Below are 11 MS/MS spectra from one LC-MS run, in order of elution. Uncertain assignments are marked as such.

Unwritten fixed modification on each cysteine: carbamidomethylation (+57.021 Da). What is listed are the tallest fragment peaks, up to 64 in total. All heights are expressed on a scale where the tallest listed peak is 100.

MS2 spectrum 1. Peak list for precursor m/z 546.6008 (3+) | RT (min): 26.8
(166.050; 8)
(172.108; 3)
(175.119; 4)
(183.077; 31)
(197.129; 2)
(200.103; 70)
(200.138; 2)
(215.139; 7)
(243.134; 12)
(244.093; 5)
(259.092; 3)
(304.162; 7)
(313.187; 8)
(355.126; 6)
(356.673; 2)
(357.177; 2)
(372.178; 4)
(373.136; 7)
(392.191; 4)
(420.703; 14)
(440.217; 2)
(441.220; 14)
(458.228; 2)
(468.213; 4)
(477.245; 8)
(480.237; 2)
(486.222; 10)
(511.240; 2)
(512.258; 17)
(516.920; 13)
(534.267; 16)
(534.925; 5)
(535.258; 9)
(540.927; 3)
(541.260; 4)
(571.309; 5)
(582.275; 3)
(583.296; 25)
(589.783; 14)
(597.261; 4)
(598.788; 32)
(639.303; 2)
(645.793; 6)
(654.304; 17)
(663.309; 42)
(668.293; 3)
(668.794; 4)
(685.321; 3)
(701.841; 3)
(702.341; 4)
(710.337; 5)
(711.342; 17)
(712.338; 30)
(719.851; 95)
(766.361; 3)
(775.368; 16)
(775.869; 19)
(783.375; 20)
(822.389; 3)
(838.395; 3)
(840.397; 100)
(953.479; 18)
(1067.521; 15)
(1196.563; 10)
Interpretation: AQLEENLGAQ[Deamidated]AAHER, 99%
Modified residues: deamidation on Q10
Monoisotopic mass: 1636.7805 Da
Precursor mass error: +0.0 ppm
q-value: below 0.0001
From protein: L-glyceraldehyde 3-phosphate reductase (gpr1, A0A0D8FWV0)
Precursor neutral mass: 1636.781 Da
Assignments: y1 +R (175.119), y2 +E (304.162), y3 +H (441.220), y4 +A (512.258), y5 +A (583.296), y6 +Q[Deamidated] (712.338), y6++ (356.673), y7 +A (783.375), y7++ (392.191), y8 +G (840.397), y8++ (420.703), y9 +L (953.479), y9++ (477.245), y10 +N (1067.521), y10++ (534.267), y11 +E (1196.563), y11++ (598.788), y12++ +E (663.309), y13++ +L (719.851), y13+++ (480.237), b2 +AQ (200.103), b3 +L (313.187), b6 +EEN (685.321), y8-H2O (822.389), y11-H2O++ (589.783), y12-H2O++ (654.304), y13-NH3++ (711.342), y14-NH3++ (775.368), b2-NH3 (183.077), b6-NH3 (668.293), b8-NH3 (838.395), a2 (172.108), parent-NH3+++ (540.927), internal LE-CO (215.139), internal LE (243.134), internal EN (244.093), internal EE (259.092), internal EEN-H2O (355.126), internal ENL (357.177), internal LEE (372.178), internal EEN (373.136), internal LEEN (486.222), parent-NH3+++ isotope (541.260), y14-NH3++ isotope (775.869)

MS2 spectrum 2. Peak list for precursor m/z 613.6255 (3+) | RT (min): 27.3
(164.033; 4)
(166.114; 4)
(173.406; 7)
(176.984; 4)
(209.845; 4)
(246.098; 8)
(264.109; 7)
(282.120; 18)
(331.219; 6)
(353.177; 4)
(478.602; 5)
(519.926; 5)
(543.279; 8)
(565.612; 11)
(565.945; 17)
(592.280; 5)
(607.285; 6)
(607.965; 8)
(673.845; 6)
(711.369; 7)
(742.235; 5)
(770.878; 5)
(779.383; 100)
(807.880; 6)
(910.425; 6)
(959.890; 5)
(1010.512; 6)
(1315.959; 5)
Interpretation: GSHPDLTQEEADLDRR, 60%
Precursor neutral mass: 1837.855 Da
Assignments: y2 +RR (331.219), y2++ (166.114), y13++ (779.383), y13+++ (519.926), y14+++ +H (565.612), b3 +GSH (282.120), b6 +PDL (607.285), y13-NH3++ (770.878), b3-H2O (264.109), y14+++ isotope (565.945)

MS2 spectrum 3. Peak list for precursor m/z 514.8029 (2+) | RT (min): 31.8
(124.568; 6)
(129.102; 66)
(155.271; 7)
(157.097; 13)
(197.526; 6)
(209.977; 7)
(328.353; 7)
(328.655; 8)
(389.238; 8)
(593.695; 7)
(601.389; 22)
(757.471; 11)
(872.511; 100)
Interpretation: GVN[Deamidated]GVLVQ[Deamidated]LK, 85%
Modified residues: deamidation on N3 and deamidation on Q8
Monoisotopic mass: 1027.5914 Da
Precursor mass error: -0.1 ppm
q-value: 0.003
From protein: Elongation factor Ts (tsf, A0A0D8FVW0)
Precursor neutral mass: 1027.591 Da
Assignments: y3 +Q[Deamidated]LK (389.238), y5 +LV (601.389), y7 +GV (757.471), y8 +N[Deamidated] (872.511), b2 +GV (157.097), a2 (129.102)

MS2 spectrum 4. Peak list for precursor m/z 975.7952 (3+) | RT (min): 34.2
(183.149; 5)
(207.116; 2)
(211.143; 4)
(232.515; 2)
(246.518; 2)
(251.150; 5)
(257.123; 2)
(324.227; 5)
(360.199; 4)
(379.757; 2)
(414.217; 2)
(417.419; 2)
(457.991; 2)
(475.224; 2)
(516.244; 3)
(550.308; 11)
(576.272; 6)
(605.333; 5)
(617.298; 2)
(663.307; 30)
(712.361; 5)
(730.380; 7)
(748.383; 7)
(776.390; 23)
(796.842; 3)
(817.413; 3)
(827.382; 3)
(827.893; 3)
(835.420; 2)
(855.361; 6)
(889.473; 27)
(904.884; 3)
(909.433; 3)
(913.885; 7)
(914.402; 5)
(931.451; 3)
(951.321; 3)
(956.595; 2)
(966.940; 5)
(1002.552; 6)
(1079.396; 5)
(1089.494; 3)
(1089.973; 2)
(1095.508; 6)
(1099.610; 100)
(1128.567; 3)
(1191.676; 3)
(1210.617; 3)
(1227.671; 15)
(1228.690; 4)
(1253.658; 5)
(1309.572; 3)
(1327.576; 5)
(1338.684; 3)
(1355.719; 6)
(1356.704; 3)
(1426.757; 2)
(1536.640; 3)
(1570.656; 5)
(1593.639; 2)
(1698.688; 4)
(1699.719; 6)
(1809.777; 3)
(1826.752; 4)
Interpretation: FSPTTTLSNCAM[Oxidation]N[Deamidated]GAQQPILLSTDQGR, 95%
Modified residues: oxidation on M12 and deamidation on N13
Monoisotopic mass: 2924.3644 Da
Precursor mass error: -0.2 ppm
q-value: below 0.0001
From protein: Uncharacterized protein (FEAC_24340, A0A0D8FRA0)
Precursor neutral mass: 2924.364 Da
Assignments: y3 +QGR (360.199), y4 +D (475.224), y5 +T (576.272), y6 +S (663.307), y7 +L (776.390), y8 +L (889.473), y9 +I (1002.552), y10 +P (1099.610), y10++ (550.308), y11 +Q (1227.671), y12 +Q (1355.719), y13 +A (1426.757), y20++ (1089.494), b7 (748.383), b8 +S (835.420), b12 (1327.576), b15 +N[Deamidated]GA (1570.656), b16 +Q (1698.688), b17 +Q (1826.752), y11-H2O++ (605.333), y12-NH3 (1338.684), b5-H2O (516.244), b6-H2O (617.298), b7-H2O (730.380), b8-H2O (817.413), b9-H2O (931.451), b12-H2O (1309.572), a2 (207.116), internal PI-CO (183.149), internal PI (211.143), internal QQ (257.123), internal PIL (324.227)

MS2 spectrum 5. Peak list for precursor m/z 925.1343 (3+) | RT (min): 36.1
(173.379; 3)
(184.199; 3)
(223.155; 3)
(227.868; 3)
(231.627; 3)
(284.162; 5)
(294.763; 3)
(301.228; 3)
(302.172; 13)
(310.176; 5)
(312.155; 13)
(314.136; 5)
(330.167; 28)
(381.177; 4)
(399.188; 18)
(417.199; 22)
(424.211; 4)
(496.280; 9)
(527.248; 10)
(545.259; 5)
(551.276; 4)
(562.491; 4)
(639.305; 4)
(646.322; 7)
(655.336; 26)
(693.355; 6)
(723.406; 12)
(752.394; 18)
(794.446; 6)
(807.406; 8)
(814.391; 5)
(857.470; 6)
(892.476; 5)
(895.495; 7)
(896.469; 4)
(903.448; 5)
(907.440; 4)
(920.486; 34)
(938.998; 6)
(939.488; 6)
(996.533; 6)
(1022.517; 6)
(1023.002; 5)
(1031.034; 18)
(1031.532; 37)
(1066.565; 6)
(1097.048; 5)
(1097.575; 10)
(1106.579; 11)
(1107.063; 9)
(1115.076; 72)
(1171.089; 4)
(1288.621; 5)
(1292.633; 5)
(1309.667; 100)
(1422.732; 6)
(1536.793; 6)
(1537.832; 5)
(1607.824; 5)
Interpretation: [Formyl]-TSLSQPAPSPTAANLPDTTTAGAVSVYK, 90%
Modified residues: formylation on the N-terminus
Monoisotopic mass: 2772.3818 Da
Precursor mass error: -0.3 ppm
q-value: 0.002
From protein: Periplasmic oligopeptide-binding protein (oppA, A0A0D8FXN5)
Precursor neutral mass: 2772.381 Da
Assignments: y2 +YK (310.176), y4 +SV (496.280), y7 +GAV (723.406), y8 +A (794.446), y9 +T (895.495), y10 +T (996.533), y11 +T (1097.575), y13 +PD (1309.667), y13++ (655.336), y14 +L (1422.732), y15 +N (1536.793), y16 +A (1607.824), y19++ +PTA (938.998), y21++ +PS (1031.034), y22++ +A (1066.565), y23++ +P (1115.076), b3 +[Formyl]-TSL (330.167), b4 +S (417.199), b5 +Q (545.259), y13-NH3 (1292.633), y13-H2O++ (646.322), y21-NH3++ (1022.517), y23-NH3++ (1106.579), b3-H2O (312.155), b4-H2O (399.188), b5-H2O (527.248), a3 (302.172), internal PDT (314.136), y21++ isotope (1031.532)

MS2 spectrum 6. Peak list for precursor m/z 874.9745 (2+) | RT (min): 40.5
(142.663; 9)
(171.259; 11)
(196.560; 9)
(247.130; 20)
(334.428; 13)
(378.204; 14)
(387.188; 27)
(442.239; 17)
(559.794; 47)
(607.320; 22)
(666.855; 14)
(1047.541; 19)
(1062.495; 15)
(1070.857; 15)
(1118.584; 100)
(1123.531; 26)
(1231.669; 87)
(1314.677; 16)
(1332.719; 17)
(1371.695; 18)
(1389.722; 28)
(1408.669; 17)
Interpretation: LQVEHPITEAITGLDL, 90%
Modified residues: none
Monoisotopic mass: 1747.9356 Da
Precursor mass error: -0.7 ppm
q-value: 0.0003
From protein: biotin carboxylase (accA1, A0A0D8FYI1)
Precursor neutral mass: 1747.934 Da
Specificity: one end was not made by the enzyme
Assignments: y2 +DL (247.130), b5 (607.320), b9 (1047.541), b10 +A (1118.584), b10++ (559.794), b11 +I (1231.669), b12 +T (1332.719), b12++ (666.855), b13 +G (1389.722), internal TGLD (387.188)

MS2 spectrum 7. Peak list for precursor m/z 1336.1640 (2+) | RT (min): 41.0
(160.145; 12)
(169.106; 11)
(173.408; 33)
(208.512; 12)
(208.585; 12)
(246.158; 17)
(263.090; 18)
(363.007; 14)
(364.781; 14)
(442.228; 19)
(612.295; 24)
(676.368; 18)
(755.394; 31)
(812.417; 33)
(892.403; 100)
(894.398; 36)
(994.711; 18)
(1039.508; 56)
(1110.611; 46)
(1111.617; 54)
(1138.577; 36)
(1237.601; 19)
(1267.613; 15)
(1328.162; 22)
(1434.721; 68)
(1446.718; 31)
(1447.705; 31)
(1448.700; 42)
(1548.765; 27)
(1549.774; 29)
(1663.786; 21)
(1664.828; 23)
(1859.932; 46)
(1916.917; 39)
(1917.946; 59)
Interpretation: GLVQQ[Deamidated]DLGPVDNPAQVFSETSLEAR, 45%; or GLVQ[Deamidated]QDLGPVDNPAQVFSETSLEAR, 40%
The doubt is over which residue is modified.
From protein: Molybdate ABC transporter periplasmic substrate-binding protein (FEAC_29540, A0A0D8FQA8)
Precursor neutral mass: 2670.313 Da
Assignments for the leading candidate: y2 +AR (246.158), y6 (676.368), y9 +FSE (1039.508), y10 +V (1138.577), y13 +PAQ (1434.721), y14 +N (1548.765), y15 +D (1663.786), y17 +PV (1859.932), y18 +G (1916.917), b7 (755.394), b8 +G (812.417), b12 (1237.601), y14 isotope (1549.774)

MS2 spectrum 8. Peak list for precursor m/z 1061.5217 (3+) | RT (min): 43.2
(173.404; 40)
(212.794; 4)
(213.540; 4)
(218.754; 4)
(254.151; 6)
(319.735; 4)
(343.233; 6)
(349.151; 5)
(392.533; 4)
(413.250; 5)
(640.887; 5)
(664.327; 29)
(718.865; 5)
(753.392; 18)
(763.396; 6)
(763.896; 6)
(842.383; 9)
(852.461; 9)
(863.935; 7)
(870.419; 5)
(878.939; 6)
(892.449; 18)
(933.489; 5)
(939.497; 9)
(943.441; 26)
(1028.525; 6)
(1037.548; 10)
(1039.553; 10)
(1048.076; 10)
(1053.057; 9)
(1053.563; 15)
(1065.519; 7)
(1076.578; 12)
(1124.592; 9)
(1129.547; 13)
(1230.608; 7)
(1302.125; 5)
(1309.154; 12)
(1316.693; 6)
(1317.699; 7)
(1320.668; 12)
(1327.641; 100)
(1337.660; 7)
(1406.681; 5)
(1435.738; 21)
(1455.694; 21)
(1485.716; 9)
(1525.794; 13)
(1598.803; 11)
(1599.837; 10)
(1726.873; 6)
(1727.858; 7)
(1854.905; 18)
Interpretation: ISAVPFHVWSPDVYQGAPTSVTGYMAAMAK at M+1, 90%
Modified residues: none
Monoisotopic mass: 3180.5413 Da
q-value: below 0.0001
From protein: NADH-quinone oxidoreductase subunit N (nuoN, A0A0D8FXH9)
Precursor neutral mass: 3181.543 Da (M+1 peak)
Assignments: y8 (842.383), y9 +T (943.441), y11 +SV (1129.547), y12 +T (1230.608), y13 +P (1327.641), y13++ (664.327), y15 +GA (1455.694), b9 (1037.548), b10 +S (1124.592), b13 +PDV (1435.738), b14 +Y (1598.803), b15 +Q (1726.873), b15++ (863.935), b16++ +G (892.449), b17 +A (1854.905), b3-H2O (254.151), b25-NH3++ (1337.660), internal YQG (349.151)

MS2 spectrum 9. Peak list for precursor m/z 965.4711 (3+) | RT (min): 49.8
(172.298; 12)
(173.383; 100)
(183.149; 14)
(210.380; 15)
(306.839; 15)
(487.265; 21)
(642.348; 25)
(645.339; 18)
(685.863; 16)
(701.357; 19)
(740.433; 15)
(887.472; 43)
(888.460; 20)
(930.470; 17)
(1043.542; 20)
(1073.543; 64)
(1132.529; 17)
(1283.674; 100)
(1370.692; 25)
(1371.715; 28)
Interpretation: LLNSQ[Deamidated]SQ[Deamidated]DLSTYATSPIWSVVDGPWK, 20%; or LLN[Deamidated]SQSQ[Deamidated]DLSTYATSPIWSVVDGPWK, 15%; or LLN[Deamidated]SQ[Deamidated]SQDLSTYATSPIWSVVDGPWK, 15%
The doubt is over which residue is modified.
Precursor neutral mass: 2893.391 Da
Assignments for the leading candidate: y4 (487.265), y6 +VD (701.357), y8 +SV (887.472), y9 +W (1073.543), y11 +PI (1283.674), y11++ (642.348), y12 +S (1370.692), y12++ (685.863)

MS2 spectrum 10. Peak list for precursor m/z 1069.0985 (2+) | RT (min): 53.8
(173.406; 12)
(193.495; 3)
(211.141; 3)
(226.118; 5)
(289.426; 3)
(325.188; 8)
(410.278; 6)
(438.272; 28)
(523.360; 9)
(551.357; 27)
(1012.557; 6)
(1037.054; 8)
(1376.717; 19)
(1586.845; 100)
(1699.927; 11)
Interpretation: LPQVLPLPDLIAIQ[Deamidated]TDSFR, 75%
Precursor neutral mass: 2136.182 Da
Assignments: y12 (1376.717), y14 +PL (1586.845), y15 +L (1699.927), y18++ +PQV (1012.557), b2 +LP (211.141), b4 +QV (438.272), b5 +L (551.357), a4 (410.278), a5 (523.360), internal PQ (226.118), internal PQV (325.188)

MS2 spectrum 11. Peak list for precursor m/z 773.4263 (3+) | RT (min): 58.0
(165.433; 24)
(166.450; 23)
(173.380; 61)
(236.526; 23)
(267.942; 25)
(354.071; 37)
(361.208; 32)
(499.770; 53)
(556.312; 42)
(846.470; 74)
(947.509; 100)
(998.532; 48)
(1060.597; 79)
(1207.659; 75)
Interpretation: SALQNAASIAALFLTTEAAIVDK, 90%
Modified residues: none
Monoisotopic mass: 2317.2529 Da
Precursor mass error: +1.8 ppm
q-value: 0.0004
From protein: Chaperonin GroEL (groL2, A0A0D8FWT3)
Precursor neutral mass: 2317.257 Da
Assignments: y3 +VDK (361.208), y8 (846.470), y9 +T (947.509), y10 +L (1060.597), y11 +F (1207.659), b11 (998.532)

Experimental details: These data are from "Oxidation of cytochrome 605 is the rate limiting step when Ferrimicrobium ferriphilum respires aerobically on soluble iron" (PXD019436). Source organism: Ferrimicrobium acidiphilum DSM 19497. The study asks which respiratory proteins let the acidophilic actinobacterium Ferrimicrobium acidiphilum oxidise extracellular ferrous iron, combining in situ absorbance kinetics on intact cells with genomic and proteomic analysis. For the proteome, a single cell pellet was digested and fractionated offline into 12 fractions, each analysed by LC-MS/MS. Sample conditions: strain: DSM 19497; material: cells. Proteolytic enzyme: trypsin. How were the spectra acquired? On Orbitrap Fusion, using HCD.